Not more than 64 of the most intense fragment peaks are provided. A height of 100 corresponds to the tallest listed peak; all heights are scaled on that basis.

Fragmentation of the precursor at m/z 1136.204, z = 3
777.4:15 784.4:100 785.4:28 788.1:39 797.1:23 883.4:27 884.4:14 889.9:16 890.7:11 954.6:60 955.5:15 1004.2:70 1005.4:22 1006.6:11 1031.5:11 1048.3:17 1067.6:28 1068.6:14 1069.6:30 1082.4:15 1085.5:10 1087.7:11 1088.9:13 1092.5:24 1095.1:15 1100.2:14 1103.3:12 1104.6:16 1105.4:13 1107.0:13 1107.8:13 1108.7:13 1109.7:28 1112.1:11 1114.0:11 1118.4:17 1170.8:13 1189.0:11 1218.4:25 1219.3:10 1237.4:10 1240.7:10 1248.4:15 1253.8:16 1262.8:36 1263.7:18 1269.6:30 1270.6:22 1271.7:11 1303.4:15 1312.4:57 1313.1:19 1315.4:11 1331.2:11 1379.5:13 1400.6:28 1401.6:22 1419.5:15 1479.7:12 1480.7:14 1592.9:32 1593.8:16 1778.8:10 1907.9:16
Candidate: [TMTpro]-MDLIDLEDETIDAEVMN[Deamidated]SLAVTMDDFR (moderate)
Observed mass: 3405.590 Da
Peak labels:
777.4 15 b4
784.4 100 y6
785.4 28 y6 13C
788.1 39 unknown
797.1 23 unknown
883.4 27 y7
884.4 14 y7 13C
889.9 16 unknown
890.7 11 unknown
954.6 60 b14(2+) or y8
955.5 15 unknown
1004.2 70 b15(2+)
1005.4 22 unknown
1006.6 11 unknown
1031.5 11 unknown
1048.3 17 unknown
1067.6 28 y9
1068.6 14 y9 13C
1069.6 30 b16(2+)
1082.4 15 unknown
1085.5 10 unknown
1087.7 11 unknown
1088.9 13 unknown
1092.5 24 unknown
1095.1 15 unknown
1100.2 14 unknown
1103.3 12 unknown
1104.6 16 unknown
1105.4 13 unknown
1107.0 13 unknown
1107.8 13 unknown
1108.7 13 unknown
1109.7 28 unknown
1112.1 11 unknown
1114.0 11 unknown
1118.4 17 unknown
1170.8 13 b18(2+)
1189.0 11 unknown
1218.4 25 unknown
1219.3 10 unknown
1237.4 10 unknown
1240.7 10 unknown
1248.4 15 unknown
1253.8 16 b20-H2O(2+)
1262.8 36 b20(2+)
1263.7 18 unknown
1269.6 30 y11
1270.6 22 y11 13C
1271.7 11 unknown
1303.4 15 b21-H2O(2+)
1312.4 57 b21(2+)
1313.1 19 unknown
1315.4 11 unknown
1331.2 11 unknown
1379.5 13 unknown
1400.6 28 y12
1401.6 22 y12 13C
1419.5 15 unknown
1479.7 12 b10
1480.7 14 unknown
1592.9 32 b11
1593.8 16 b11 13C
1778.8 10 b13
1907.9 16 b14

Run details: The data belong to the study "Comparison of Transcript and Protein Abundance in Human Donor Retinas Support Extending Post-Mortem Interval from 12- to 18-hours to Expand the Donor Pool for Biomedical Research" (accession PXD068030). The sample was sourced from Homo sapiens. Conditions of this sample: material: retina (macular punch inferior to fovea); mixed in multiplex: post-mortem interval 12 h and 18 h, 7 donors; fraction: high pH fraction 20% acetonitrile. Cleaved with trypsin. Setup: Orbitrap Eclipse, CID. Fragments were measured at unit resolution, so match them within 0.5 m/z.